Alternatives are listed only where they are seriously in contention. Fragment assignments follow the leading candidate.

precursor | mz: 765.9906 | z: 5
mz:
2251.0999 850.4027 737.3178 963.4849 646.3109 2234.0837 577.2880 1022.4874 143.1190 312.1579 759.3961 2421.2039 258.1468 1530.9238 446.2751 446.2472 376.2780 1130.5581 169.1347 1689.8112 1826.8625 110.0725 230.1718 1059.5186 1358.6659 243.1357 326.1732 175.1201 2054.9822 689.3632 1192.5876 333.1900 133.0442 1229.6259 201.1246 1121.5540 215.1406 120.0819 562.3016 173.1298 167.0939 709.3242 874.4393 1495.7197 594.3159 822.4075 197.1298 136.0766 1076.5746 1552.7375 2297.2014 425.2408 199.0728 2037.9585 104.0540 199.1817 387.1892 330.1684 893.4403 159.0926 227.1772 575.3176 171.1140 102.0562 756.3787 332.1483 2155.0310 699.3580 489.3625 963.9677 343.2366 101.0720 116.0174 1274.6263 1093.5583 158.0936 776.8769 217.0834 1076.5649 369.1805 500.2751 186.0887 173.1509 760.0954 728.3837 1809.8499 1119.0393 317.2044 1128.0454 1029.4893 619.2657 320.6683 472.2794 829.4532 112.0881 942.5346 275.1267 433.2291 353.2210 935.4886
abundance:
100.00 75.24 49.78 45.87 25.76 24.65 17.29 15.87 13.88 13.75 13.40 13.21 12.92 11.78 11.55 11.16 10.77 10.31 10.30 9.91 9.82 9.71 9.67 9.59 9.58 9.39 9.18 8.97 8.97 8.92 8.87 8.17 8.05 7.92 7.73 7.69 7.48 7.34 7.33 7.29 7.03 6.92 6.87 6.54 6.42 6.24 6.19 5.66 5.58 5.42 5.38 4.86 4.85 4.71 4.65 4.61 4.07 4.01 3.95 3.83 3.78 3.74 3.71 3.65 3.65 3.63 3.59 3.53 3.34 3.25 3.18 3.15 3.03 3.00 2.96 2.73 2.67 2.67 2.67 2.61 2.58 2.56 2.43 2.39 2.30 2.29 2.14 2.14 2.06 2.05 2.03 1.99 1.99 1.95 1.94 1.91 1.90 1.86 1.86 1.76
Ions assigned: y1 +R = 175.1201, y3 +GT = 333.1900, y4 +I = 446.2751, y5 +E = 575.3176, y6 +N = 689.3632, y8 +GQ = 874.4393, y10 +GQ = 1059.5186, y11 +A = 1130.5581, y12 +V = 1229.6259, y13 +E = 1358.6659, y14 +H(cam) = 1552.7375, y14^2 = 776.8769, y15 +H = 1689.8112, y16 +H = 1826.8625, y18 +EV = 2054.9822, y20 +PV = 2251.0999, y22 +GI = 2421.2039, b1 +(tmt)-S = 317.2044, b2 +E = 446.2472, b3 +M = 577.2880, b4 +C(cam) = 737.3178, b5 +L = 850.4027, b6 +I = 963.4849, b7 +L = 1076.5649, y1-NH3 = 158.0936, y16-NH3 = 1809.8499, y18-NH3 = 2037.9585, y20-NH3 = 2234.0837, b9-H2O = 1274.6263, a4 = 709.3242, a5 = 822.4075, a6 = 935.4886, int. LG-CO = 143.1190, int. PV-CO = 169.1347, int. LG = 171.1140, int. SL-CO = 173.1298, int. GQ = 186.0887, int. PV = 197.1298, int. ES-H2O = 199.0728, int. LI-CO = 199.1817, int. SL = 201.1246, int. LE-CO = 215.1406, int. ES = 217.0834, int. LI = 227.1772, int. LE = 243.1357, int. SLG = 258.1468, int. HH = 275.1267, int. LES-H2O = 312.1579, int. PVE = 326.1732, int. LES = 330.1684, int. HH(cam) = 332.1483, int. ESLG = 387.1892, int. PVEV = 425.2408, int. PVEVH = 562.3016, int. PVEVHH = 699.3580, imm. Q = 101.0720, imm. E = 102.0562, imm. M = 104.0540, imm. H = 110.0725, imm. R-NH3 = 112.0881, imm. C(cam) = 133.0442, intact tag = 230.1718
Best match: (tmt)-SEMC(cam)LILESLGIPVEVHHH(cam)EVAGQGQNEIGTR
Reliability: medium, 70%
Competing matches: (tmt)-SEMC(cam)LILESLGIPVEVHH(cam)HEVAGQGQNEIGTR, very low, 15%
These differ only in where the modification sits.
Organism: Cupriavidus necator

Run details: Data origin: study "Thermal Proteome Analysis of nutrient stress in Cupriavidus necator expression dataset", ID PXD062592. The sample derives from Cupriavidus necator H16. Protease used: trypsin. Which instrument? Q Exactive. Peaks come from MaxQuant's processed lists, in which most multiply charged fragments are given as 1+.